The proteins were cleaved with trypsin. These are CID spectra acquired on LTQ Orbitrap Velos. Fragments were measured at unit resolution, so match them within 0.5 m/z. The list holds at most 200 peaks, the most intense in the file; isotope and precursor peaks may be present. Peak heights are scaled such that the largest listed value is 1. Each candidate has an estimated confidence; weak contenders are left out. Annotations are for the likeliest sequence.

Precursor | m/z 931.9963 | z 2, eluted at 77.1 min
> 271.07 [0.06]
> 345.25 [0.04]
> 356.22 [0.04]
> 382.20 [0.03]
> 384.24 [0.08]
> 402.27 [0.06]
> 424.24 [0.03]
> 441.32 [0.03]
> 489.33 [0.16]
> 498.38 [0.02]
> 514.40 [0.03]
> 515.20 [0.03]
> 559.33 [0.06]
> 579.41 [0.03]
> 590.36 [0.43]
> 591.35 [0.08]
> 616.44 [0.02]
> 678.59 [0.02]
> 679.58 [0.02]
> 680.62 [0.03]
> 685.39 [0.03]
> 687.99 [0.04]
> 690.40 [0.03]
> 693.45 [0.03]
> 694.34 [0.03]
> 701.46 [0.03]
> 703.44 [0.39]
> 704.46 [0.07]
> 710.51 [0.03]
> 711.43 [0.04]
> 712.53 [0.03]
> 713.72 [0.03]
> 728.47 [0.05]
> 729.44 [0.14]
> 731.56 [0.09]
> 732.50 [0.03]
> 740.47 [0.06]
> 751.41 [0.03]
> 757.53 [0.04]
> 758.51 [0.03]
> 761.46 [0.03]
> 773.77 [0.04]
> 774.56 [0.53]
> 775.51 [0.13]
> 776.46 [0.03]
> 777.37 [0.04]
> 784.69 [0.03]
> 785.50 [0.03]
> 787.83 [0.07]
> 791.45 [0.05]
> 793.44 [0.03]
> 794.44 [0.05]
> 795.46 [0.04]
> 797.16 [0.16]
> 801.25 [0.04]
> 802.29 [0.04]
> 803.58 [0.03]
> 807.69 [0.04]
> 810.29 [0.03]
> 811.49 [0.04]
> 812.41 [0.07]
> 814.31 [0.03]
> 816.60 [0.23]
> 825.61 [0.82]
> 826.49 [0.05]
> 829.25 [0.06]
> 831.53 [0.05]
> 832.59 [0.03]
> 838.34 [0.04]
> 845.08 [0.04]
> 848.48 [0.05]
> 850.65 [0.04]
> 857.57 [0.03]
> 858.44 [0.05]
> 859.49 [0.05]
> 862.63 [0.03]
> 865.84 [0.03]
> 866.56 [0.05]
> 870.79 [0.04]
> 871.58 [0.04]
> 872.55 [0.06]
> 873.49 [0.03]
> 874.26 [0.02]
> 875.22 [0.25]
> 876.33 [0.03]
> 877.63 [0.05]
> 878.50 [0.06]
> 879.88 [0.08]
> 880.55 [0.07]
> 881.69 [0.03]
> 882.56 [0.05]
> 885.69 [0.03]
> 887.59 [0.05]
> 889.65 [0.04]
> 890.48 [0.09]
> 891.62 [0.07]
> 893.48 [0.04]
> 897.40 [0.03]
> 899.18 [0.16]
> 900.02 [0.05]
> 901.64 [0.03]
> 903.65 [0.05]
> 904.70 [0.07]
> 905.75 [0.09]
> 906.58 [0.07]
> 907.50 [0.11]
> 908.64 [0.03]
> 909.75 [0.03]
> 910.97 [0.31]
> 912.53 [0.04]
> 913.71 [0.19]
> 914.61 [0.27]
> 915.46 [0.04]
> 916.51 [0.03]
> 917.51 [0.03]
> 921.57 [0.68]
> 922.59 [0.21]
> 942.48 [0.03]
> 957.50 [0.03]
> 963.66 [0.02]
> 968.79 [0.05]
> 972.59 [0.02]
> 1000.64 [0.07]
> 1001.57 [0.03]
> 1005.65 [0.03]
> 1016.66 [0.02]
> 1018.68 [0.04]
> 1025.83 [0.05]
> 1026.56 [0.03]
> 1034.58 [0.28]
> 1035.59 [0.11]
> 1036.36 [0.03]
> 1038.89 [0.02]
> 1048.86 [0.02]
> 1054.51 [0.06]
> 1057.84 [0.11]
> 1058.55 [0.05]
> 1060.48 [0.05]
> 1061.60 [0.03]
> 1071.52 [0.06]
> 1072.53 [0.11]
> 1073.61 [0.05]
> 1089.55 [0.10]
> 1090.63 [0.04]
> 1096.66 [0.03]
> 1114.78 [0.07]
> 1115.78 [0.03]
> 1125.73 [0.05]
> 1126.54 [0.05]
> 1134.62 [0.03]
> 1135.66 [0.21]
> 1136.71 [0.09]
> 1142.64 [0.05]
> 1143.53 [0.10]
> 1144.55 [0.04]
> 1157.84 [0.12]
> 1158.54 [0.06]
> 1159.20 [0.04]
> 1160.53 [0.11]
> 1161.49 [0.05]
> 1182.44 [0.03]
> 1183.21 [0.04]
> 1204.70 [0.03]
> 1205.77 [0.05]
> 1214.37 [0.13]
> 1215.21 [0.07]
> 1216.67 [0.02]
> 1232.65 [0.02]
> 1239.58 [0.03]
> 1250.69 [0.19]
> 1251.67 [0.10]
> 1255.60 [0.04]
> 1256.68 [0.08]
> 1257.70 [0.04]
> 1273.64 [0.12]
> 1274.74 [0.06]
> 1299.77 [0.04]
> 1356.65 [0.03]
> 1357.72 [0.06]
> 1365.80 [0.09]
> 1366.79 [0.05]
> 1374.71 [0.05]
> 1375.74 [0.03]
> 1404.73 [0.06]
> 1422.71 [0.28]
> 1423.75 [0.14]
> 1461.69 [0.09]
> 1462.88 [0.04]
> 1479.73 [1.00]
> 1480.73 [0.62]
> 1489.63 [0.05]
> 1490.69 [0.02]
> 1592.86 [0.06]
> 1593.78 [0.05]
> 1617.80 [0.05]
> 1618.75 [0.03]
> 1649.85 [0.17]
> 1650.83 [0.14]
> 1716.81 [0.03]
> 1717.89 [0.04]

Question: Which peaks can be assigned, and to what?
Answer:
y3 +VVK: 345.25
y4 +G: 402.27
y5 +S: 489.33
y6 +T: 590.36
y7 +L: 703.44
y8 +A: 774.56
y9 +F: 921.57
y10 +L: 1034.58
y11 +T: 1135.66
y12 +D: 1250.69
y13 +D: 1365.80
y14 +G: 1422.71
y15 +G: 1479.73
y16 +I: 1592.86
y16^2: 797.16
y17 +G: 1649.85
y17^2: 825.61
y18^2 +V: 875.22
b3 +NVG: 271.07
b4 +I: 384.24
b5 +G: 441.32
b10: 942.48
b11 +F: 1089.55
b12 +A: 1160.53
b13 +L: 1273.64
b14 +T: 1374.71
b15 +S: 1461.69
b17 +GV: 1617.80
b18 +V: 1716.81
y7-H2O: 685.39
y12-H2O: 1232.65
y14-H2O: 1404.73
y15-H2O^2: 731.56
y17-H2O^2: 816.60
b5-NH3: 424.24
b11-H2O: 1071.52
b11-NH3: 1072.53
b12-NH3: 1143.53
b13-H2O: 1255.60
b14-H2O: 1356.65
a4: 356.22
y6+i: 591.35
y7+i: 704.46
y8+i: 775.51
y9+i: 922.59
y10+i: 1035.59
b11-NH3+i: 1073.61
b11+i: 1090.63
y11+i: 1136.71
b12-NH3+i: 1144.55
b12+i: 1161.49
y12+i: 1251.67
b13+i: 1274.74
y13+i: 1366.79
b14+i: 1375.74
y14+i: 1423.75
b15+i: 1462.88
y15+i: 1480.73
y16+i: 1593.78
b17+i: 1618.75
y17+i: 1650.83
b18+i: 1717.89

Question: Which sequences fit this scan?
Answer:
* NVGIGGDDTLFALTSGVVK, probability 0.99

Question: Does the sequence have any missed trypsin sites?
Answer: None.

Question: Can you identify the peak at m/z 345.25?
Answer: mz=345.25; ion=y3; description=the last 3 residues (VVK), charge 1+